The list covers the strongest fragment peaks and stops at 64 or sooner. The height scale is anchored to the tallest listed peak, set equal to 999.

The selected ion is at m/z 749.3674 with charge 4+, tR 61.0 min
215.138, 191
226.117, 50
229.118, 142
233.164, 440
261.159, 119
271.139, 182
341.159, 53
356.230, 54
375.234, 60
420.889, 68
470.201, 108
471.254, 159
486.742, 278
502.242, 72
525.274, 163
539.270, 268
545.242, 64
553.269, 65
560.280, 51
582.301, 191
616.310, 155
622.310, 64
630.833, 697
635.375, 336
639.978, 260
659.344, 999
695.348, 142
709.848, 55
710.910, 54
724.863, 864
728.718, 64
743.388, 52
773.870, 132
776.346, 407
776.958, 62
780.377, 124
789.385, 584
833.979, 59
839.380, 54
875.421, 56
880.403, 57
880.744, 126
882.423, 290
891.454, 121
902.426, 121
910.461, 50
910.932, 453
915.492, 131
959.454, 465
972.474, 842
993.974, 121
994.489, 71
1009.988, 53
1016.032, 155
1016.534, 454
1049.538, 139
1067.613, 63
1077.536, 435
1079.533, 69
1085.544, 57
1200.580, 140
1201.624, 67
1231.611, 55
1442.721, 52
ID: LK(+114.04)HGHFGWPGWEMGPPGNWSPRPPR, 90%
Modifications: a diglycine remnant of ubiquitin on K2; Theoretical neutral mass: 2993.4409 Da; Mass error: -0.1 ppm; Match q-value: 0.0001; Taxon: Mus musculus; Observed mass: 2993.440 Da
Matched peaks: y10 2+ at 582.301 | y11 2+ at 630.833 | y11 3+ at 420.889 | y12 2+ at 659.344 | y13 2+ at 724.863 | y14 2+ at 789.385 | y15 2+ at 882.423 | y16 2+ at 910.932 | y17 2+ at 959.454 | y17 3+ at 639.978 | y23 3+ at 880.403 | b2 at 356.230 | b7 at 891.454 | b8 at 1077.536 | b8 2+ at 539.270 | b10 at 1231.611 | b10 2+ at 616.310 | b12 2+ at 773.870 | b13 2+ at 839.380 | y9-NH3 at 1049.538 | y9-NH3 2+ at 525.274 | y11-NH3 2+ at 622.310 | y14-H2O 2+ at 780.377 | y16-NH3 2+ at 902.426 | internal GWP at 341.159 | internal PGWE at 470.201 | y23 3+ isotope at 880.744

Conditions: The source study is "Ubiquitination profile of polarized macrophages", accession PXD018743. Material from Mus musculus was analysed. Sample conditions: material: macrophages; treatment: vehicle (PBS); extract: K-ε-GG ubiquitin remnant peptide enrichment. The peptides result from digestion with trypsin. Run on Q Exactive, fragmented with HCD.